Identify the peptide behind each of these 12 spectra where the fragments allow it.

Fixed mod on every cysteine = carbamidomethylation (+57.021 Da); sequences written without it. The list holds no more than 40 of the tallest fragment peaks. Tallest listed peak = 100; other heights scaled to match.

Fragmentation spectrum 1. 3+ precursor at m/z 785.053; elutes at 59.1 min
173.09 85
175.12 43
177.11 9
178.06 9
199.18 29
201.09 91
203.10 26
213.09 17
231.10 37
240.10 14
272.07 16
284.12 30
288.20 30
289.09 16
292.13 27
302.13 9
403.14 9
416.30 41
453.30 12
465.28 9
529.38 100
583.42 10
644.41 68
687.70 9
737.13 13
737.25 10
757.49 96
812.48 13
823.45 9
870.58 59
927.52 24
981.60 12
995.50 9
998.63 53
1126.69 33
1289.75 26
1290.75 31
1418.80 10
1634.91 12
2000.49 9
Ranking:
1) AETECQNTEYQQLLDIKIR with an M+1 precursor - 0.90
Mods: only the fixed ones
Protein match: Keratin, type I cytoskeletal 10 (KRT10, P13645)
Measured neutral mass: 2352.137 Da (M+1 peak)
Annotation: 175.12: y1, 288.20: y2, 416.30: y3, 529.38: y4, 644.41: y5, 757.49: y6, 870.58: y7, 998.63: y8, 1126.69: y9, 1289.75: y10, 1418.80: y11, 201.09: b2, 302.13: b3, 981.60: y8-NH3, 284.12: b3-H2O, 173.09: a2, 203.10: int. ET-CO, 213.09: int. ET-H2O, 231.10: int. ET, 289.09: int. CQ, 292.13: int. YQ, 403.14: int. CQN, 1290.75: y10 M+1

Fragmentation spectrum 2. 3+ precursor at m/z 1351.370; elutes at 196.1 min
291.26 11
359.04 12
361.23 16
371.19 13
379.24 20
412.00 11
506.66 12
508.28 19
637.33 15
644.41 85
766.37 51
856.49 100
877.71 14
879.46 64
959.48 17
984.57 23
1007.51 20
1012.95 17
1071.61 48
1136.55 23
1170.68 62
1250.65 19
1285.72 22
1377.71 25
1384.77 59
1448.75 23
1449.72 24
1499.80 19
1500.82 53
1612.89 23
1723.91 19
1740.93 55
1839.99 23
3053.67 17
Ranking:
1) KLHEEEIQELQAQIQEQHVQIDVDVSKPDLTAALR with an M+1 precursor - 0.30
2) KLHEEEIQELQAQIQ(+0.98)EQHVQIDVDVSKPDLTAALR - 0.20
3) KLHEEEIQELQAQIQEQ(+0.98)HVQIDVDVSKPDLTAALR - 0.15
4) KLHEEEIQELQAQ(+0.98)IQEQHVQIDVDVSKPDLTAALR - 0.15
5) another sequence or form - 0.20
Measured neutral mass: 4051.088 Da (M+1 peak)
Annotation, assuming the first: 644.41: y6, 856.49: y8, 984.57: y9, 1071.61: y10, 1170.68: y11, 1285.72: y12, 1384.77: y13, 1499.80: y14, 1612.89: y15, 1740.93: y16, 1839.99: y17, 379.24: b3, 508.28: b4, 637.33: b5, 766.37: b6, 879.46: b7, 1007.51: b8, 1136.55: b9, 1377.71: b11, 1448.75: b12, 1723.91: y16-NH3, 361.23: b3-H2O, 371.19: int. EIQ, 1500.82: y14 M+1

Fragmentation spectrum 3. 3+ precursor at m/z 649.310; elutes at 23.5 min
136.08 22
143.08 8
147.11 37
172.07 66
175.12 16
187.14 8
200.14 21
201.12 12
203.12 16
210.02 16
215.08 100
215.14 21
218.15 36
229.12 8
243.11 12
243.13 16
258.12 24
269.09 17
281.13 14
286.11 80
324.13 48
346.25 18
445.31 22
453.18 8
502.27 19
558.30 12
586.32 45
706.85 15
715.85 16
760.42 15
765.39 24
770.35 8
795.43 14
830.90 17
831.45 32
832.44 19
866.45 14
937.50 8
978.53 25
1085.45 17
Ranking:
1) (+43.01)-GNAMVEEGHFAAEDVKAK - 0.99
Mods: carbamylation on the N-terminus
Protein match: Spectrin alpha chain, non-erythrocytic 1 (SPTAN1, Q13813)
Measured neutral mass: 1944.908 Da
Annotation: 147.11: y1, 218.15: y2, 346.25: y3, 445.31: y4, 760.42: y7, 831.45: y8, 978.53: y9, 558.30: y10 2+, 715.85: y13 2+, 765.39: y14 2+, 830.90: y15 2+, 215.08: b2, 286.11: b3, 200.14: y2-H2O, 201.12: y2-NH3, 706.85: y13-H2O 2+, 269.09: b3-NH3, 258.12: a3, 143.08: int. AA, 229.12: int. VE, 324.13: int. EGH

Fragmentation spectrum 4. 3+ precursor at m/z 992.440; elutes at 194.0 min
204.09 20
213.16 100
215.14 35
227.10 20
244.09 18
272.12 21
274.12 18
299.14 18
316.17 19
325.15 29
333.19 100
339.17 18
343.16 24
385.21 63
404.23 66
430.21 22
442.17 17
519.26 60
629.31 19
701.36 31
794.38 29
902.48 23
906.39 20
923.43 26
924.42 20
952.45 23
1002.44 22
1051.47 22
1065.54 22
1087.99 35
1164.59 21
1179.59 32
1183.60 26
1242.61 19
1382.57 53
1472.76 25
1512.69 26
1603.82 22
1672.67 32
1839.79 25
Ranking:
1) IVGDWTEGLFNACGCDKQEFQDAWK with an M+1 precursor - 0.45
2) IVGDWTEGLFN(+0.98)ACGCDKQEFQDAWK - 0.40
3) another sequence or form - 0.15
Deamidation and a 13C precursor both add about 1 Da.
Protein match: NADPH oxidase 2 (CYBB, P04839)
Measured neutral mass: 2974.298 Da (M+1 peak)
Annotation, assuming the first: 333.19: y2, 404.23: y3, 519.26: y4, 794.38: y6, 923.43: y7, 1179.59: y9, 213.16: b2, 385.21: b4, 316.17: y2-NH3, 629.31: y5-H2O, 906.39: y7-NH3, 244.09: int. QD, 272.12: int. VGD

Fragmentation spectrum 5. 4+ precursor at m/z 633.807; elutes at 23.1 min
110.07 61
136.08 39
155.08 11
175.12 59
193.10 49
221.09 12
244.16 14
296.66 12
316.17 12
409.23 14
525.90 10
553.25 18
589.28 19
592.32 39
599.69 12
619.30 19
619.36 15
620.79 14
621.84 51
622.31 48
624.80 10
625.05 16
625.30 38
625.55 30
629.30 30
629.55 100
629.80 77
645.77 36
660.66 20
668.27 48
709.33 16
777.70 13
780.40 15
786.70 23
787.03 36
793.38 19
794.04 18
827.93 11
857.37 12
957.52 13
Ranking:
1) HSGRDDTSRYDERPGPSPLPHR - 0.90
Mods: none
Protein match: U1 small nuclear ribonucleoprotein 70 kDa (SNRNP70, P08621)
Measured neutral mass: 2531.199 Da
Annotation: 175.12: y1, 409.23: y3, 619.36: y5, 957.52: y9, 621.84: y11 2+, 622.31: y16 3+, 660.66: y17 3+, 553.25: b5, 668.27: b6, 645.77: b11 2+, 525.90: b13 3+, 786.70: b21 3+, 629.30: parent-H2O 4+, 629.55: parent-NH3 4+, 155.08: int. PG, 110.07: immonium H, 136.08: immonium Y, 629.80: parent-NH3 4+ M+1, 787.03: b21 3+ M+1

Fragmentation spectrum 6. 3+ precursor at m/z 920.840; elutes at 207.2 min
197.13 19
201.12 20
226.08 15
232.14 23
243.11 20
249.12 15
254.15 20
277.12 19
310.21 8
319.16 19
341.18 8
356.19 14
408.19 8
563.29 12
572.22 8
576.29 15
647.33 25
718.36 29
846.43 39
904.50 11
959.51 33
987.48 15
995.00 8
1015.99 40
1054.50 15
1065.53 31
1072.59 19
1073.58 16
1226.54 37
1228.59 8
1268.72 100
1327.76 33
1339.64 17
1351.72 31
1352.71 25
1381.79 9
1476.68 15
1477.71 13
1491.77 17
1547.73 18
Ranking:
1) ISASLQSQSPEHLLPVLIQAAQLCR with an M+1 precursor - 0.90
Mods: only the fixed ones
Protein match: Signal recognition particle subunit SRP72 (SRP72, O76094)
Measured neutral mass: 2759.498 Da (M+1 peak)
Annotation: 576.29: y4, 647.33: y5, 718.36: y6, 846.43: y7, 959.51: y8, 1072.59: y9, 1268.72: y11, 1381.79: y12, 201.12: b2, 1491.77: b14, 254.15: b3-H2O, 341.18: b4-H2O, 310.21: int. LPV

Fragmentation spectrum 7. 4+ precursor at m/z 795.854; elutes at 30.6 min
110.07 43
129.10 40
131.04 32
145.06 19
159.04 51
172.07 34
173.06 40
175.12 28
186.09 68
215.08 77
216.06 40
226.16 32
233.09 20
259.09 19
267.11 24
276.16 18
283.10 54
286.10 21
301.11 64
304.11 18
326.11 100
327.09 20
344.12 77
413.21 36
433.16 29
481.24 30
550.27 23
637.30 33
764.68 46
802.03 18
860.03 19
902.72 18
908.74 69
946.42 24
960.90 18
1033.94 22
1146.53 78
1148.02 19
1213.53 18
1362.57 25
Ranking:
1) (+43.01)-N(+0.98)GQISSEEPKQEEEREQGSDEISHHEK - 0.85
2) another sequence or form - 0.15
Mods: carbamylation on the N-terminus and deamidation on N1
Protein match: Caldesmon (CALD1, Q05682)
Measured neutral mass: 3179.387 Da
Annotation: 276.16: y2, 413.21: y3, 550.27: y4, 637.30: y5, 1146.53: y19 2+, 764.68: y19 3+, 908.74: y23 3+, 946.42: y24 3+, 159.04: b1, 216.06: b2, 344.12: b3, 129.10: y1-H2O, 326.11: b3-H2O, 327.09: b3-NH3, 131.04: a1, 145.06: int. GS, 186.09: int. GQ, 226.16: int. PK, 259.09: int. EE, 267.11: int. HE, 286.10: int. SSE-H2O, 304.11: int. SSE, 433.16: int. SSEE, 110.07: immonium H

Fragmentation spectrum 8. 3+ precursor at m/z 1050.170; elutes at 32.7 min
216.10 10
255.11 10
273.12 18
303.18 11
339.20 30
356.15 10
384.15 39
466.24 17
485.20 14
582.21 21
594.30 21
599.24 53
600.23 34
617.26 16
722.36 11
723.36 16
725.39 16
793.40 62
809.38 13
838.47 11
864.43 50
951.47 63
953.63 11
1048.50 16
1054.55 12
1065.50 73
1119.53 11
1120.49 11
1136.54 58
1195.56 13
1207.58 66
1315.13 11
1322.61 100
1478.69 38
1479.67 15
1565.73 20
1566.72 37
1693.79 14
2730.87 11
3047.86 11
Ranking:
1) QSGQTDPLQKEELQSGVDAANSAAQQYQR with an M+1 precursor - 0.90
Mods: none
Protein match: Ras GTPase-activating-like protein IQGAP1 (IQGAP1, P46940)
Measured neutral mass: 3147.488 Da (M+1 peak)
Annotation: 303.18: y2, 466.24: y3, 594.30: y4, 722.36: y5, 793.40: y6, 864.43: y7, 951.47: y8, 1065.50: y9, 1136.54: y10, 1207.58: y11, 1322.61: y12, 1478.69: y14, 1565.73: y15, 1693.79: y16, 216.10: b2, 273.12: b3, 617.26: b6, 1119.53: y10-NH3, 1315.13: y24-NH3 2+, 255.11: b3-H2O, 384.15: b4-NH3, 485.20: b5-NH3, 599.24: b6-H2O, 600.23: b6-NH3, 809.38: b8-H2O, 1195.56: b11-NH3, 339.20: int. PLQ, 725.39: int. PLQKEE, 723.36: y5 M+1

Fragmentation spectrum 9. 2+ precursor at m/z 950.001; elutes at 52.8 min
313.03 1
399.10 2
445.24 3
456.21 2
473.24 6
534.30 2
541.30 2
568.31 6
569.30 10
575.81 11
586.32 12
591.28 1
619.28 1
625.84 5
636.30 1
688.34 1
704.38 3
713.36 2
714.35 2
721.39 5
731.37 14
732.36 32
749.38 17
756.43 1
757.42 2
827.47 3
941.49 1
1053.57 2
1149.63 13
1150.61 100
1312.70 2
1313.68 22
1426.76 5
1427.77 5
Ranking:
1) NTSGLLYPPEAPELQ(+0.98)IR - 0.90
Mods: deamidation on Q15
Protein match: Trafficking protein particle complex subunit 8 (TRAPPC8, Q9Y2L5)
Measured neutral mass: 1897.987 Da
Annotation: 756.43: y6, 827.47: y7, 1053.57: y9, 1150.61: y10, 575.81: y10 2+, 1313.68: y11, 1426.76: y12, 473.24: b5, 586.32: b6, 749.38: b7, 456.21: b5-NH3, 568.31: b6-H2O, 569.30: b6-NH3, 731.37: b7-H2O, 732.36: b7-NH3, 445.24: a5, 721.39: a7, 941.49: parent-NH3 2+, 1427.77: y12 M+1

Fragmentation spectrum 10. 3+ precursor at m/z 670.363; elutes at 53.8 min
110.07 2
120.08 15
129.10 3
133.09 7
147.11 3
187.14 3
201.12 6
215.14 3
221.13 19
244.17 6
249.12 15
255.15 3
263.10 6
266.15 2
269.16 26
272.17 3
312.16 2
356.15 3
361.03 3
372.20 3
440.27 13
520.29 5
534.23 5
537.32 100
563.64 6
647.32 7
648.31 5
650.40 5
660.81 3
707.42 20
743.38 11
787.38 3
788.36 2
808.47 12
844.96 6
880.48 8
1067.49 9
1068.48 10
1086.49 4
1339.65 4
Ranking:
1) (+43.01)-DNNLLGRFDLTGIPPAPR - 0.90
Mods: carbamylation on the N-terminus
Protein match: Heat shock 70 kDa protein 1-like (HSPA1L, P34931)
Measured neutral mass: 2008.067 Da
Annotation: 272.17: y2, 440.27: y4, 537.32: y5, 269.16: y5 2+, 650.40: y6, 707.42: y7, 808.47: y8, 255.15: y2-NH3, 520.29: y5-NH3, 187.14: int. LT-CO, 215.14: int. LT, 263.10: int. FD, 266.15: int. PPA, 120.08: immonium F

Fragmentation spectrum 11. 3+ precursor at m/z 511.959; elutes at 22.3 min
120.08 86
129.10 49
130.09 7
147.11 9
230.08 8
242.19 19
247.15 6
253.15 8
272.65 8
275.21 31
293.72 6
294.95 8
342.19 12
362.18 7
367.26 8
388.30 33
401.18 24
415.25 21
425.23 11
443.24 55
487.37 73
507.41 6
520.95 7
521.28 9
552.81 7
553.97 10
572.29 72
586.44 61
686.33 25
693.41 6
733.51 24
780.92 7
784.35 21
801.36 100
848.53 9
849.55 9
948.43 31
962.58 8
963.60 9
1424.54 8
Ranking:
1) RATLEN(+0.98)DFVVLKK - 0.45
2) RATLENDFVVLKK with an M+1 precursor - 0.45
3) R(+0.98)ATLENDFVVLKK - 0.05
Protein match: Keratin, type II cytoskeletal 78 (KRT78, Q8N1N4)
Measured neutral mass: 1532.855 Da
Annotation, assuming the first: 147.11: y1, 275.21: y2, 388.30: y3, 487.37: y4, 586.44: y5, 293.72: y5 2+, 733.51: y6, 367.26: y6 2+, 848.53: y7, 129.10: y1-H2O, 130.09: y1-NH3, 784.35: b7-NH3, 242.19: int. LK, 247.15: int. FV, 120.08: immonium F

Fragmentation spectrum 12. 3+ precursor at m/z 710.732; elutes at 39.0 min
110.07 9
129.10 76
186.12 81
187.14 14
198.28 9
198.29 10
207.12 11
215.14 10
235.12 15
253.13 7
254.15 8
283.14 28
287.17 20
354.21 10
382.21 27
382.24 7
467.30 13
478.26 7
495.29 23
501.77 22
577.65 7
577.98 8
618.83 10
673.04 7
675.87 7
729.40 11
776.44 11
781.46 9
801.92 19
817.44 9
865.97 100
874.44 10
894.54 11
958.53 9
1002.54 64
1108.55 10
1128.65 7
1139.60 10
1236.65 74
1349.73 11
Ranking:
1) LTGKPGQVLPHPELCTVRK - 0.90
Mods: only the fixed ones
Protein match: Protein-lysine N-trimethyltransferase SMYD5 (SMYD5, Q6GMV2)
Measured neutral mass: 2129.174 Da
Annotation: 776.44: y6, 1002.54: y8, 501.77: y8 2+, 1139.60: y9, 1236.65: y10, 618.83: y10 2+, 1349.73: y11, 817.44: y14 2+, 865.97: y15 2+, 958.53: y17 2+, 673.04: y18 3+, 215.14: b2, 781.46: b8, 894.54: b9, 1128.65: b11, 129.10: y1-H2O, 254.15: b3-H2O, 382.24: b4-H2O, 187.14: a2, 186.12: int. GK, 207.12: int. PH-CO, 235.12: int. PH, 283.14: int. PGQ, 287.17: int. TGK, 382.21: int. PGQV, 495.29: int. PGQVL, 110.07: immonium H

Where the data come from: In terms of species, the sample is from Homo sapiens. Proteins were proteolysed with trypsin. Fragmentation mode: HCD.